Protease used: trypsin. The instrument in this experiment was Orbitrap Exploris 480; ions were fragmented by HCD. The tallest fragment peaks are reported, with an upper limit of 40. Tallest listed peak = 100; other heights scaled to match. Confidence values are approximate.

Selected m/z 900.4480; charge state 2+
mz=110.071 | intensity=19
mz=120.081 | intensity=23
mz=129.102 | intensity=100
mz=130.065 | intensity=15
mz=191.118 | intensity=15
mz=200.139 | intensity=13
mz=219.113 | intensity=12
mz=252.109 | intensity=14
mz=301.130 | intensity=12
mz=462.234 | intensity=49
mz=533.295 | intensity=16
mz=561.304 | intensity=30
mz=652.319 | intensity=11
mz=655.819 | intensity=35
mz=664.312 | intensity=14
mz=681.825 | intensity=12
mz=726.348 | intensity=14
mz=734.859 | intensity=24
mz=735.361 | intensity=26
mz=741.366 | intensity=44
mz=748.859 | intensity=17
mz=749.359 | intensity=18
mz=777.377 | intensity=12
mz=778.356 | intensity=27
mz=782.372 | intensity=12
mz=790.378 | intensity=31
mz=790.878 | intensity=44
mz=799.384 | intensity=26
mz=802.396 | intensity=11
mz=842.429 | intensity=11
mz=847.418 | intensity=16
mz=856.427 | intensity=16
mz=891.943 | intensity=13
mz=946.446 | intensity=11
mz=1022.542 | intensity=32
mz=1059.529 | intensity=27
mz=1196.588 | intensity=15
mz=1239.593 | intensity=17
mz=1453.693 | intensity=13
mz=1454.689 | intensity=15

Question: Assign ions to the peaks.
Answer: y6 741.366, y9 1022.542, y11 1239.593, y13 1453.693, b2 219.113, b4 462.234, b5 561.304, b6 664.312, b7 778.356, b9 946.446, b10 1059.529, b11 1196.588, b12^2 655.819, b13^2 748.859, b14^2 799.384, b14-H2O^2 790.378, b15-NH3^2 847.418, a2 191.118, precursor-NH3^2 891.943, AK internal 200.139, HN internal 252.109, NW internal 301.130, imm H 110.071, imm F 120.081, b13^2+i 749.359, b14-H2O^2+i 790.878, y13+i 1454.689

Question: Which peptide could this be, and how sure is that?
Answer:
1. FAKDVCNPAIHNWTIA (0.99)

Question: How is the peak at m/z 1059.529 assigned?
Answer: The peak at m/z 1059.529 is the ion b10, which here means the first 10 residues (FAKDVCNPAI), charge 1+.

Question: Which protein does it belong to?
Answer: Uncharacterized protein (Amuc_0533, B2UP01), residues 152 to 167.

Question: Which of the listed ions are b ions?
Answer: b2, b4, b5, b6, b7, b9, b10, b11, b12, b13 and b14.

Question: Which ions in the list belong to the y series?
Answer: y6, y9, y11 and y13.